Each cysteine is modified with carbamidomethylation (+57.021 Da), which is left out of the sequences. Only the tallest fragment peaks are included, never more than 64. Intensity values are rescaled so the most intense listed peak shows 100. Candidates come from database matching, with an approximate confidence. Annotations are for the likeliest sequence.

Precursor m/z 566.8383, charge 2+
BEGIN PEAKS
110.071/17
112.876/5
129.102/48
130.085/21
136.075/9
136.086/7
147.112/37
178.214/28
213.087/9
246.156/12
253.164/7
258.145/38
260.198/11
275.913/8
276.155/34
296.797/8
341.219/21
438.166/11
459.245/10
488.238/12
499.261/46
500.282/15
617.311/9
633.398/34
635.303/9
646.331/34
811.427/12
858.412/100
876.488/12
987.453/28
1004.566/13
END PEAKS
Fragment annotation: {"y1-H2O": 129.102, "y1": 147.112, "y5": 633.398, "y1-NH3": 130.085, "b4": 500.282, "y8": 1004.566, "y7": 876.488, "y2": 260.198, "imm(Y)": 136.075}
Best hit: KKQDPYLLK
Estimated confidence: almost certain, 99%
Calculated monoisotopic mass: 1131.6652 Da; Observed mass: 1131.662 Da; Order not fixed by the main ion series: Q3-D4, P5-L7
Apparently also in the isolation window: LRNDFPDEK [z=2] - y2 276.155, y4 488.238, b4 499.261, y5 635.303, b5 646.331, b7 858.412, b8 987.453

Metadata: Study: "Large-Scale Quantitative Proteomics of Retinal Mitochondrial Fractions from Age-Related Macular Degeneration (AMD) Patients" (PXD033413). The sample analysed here came from Homo sapiens. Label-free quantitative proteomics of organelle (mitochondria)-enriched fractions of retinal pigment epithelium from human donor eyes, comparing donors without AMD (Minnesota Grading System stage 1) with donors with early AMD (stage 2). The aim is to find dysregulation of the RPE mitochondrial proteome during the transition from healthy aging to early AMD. Conditions of this sample: material: retinal pigment epithelium, organelle-enriched fraction; clinical group: early AMD (Minnesota Grading System stage 2). The protease used was trypsin. Measured on Orbitrap Fusion Lumos.